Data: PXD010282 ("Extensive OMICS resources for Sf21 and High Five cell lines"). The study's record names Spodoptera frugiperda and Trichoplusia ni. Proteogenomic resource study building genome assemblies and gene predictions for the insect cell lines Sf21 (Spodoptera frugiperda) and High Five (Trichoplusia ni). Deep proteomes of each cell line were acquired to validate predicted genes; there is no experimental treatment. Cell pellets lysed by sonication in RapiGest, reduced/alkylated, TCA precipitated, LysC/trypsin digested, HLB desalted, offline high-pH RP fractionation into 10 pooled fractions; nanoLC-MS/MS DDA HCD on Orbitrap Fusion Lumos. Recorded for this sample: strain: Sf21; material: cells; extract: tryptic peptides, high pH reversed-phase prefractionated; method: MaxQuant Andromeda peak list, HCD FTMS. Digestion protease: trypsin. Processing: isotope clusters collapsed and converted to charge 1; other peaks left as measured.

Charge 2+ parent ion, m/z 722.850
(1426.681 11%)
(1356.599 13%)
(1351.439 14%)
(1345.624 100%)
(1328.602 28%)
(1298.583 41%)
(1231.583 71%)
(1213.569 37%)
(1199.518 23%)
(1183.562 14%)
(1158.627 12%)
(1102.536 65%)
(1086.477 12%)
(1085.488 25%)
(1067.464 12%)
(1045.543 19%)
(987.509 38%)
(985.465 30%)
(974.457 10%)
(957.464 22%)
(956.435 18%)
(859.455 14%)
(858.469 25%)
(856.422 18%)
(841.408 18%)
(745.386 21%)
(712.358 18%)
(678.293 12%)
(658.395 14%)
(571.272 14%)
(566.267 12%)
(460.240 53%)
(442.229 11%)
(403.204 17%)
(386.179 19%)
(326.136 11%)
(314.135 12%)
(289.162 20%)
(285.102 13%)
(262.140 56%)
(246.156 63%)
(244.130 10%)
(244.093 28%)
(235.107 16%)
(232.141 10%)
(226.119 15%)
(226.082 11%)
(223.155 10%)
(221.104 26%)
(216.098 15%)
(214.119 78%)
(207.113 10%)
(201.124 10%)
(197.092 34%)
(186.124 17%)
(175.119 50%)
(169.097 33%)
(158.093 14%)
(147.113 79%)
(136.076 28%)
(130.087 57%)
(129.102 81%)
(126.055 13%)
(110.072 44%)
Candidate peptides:
1) VNEDELREPTDK	99%
PTMs: none
Elemental formula: C59H97N17O25
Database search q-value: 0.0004
Neutral mass: 1443.685 Da
Order not shown by the fragments: P9-T10
Annotation: 147.113 y1; 262.140 y2; 460.240 y4; 745.386 y6; 858.469 y7; 987.509 y8; 1102.536 y9; 1231.583 y10; 1345.624 y11; 214.119 b2; 856.422 b7; 985.465 b8; 1183.562 b10; 1298.583 b11; 129.102 y1-H2O; 130.087 y1-NH3; 244.130 y2-H2O; 442.229 y4-H2O; 571.272 y5-H2O; 1213.569 y10-H2O; 1328.602 y11-NH3; 197.092 b2-NH3; 326.136 b3-NH3; 186.124 a2; 957.464 a8; 216.098 internal-NE-CO; 226.082 internal-NE-H2O; 244.093 internal-NE; 314.135 internal-PTD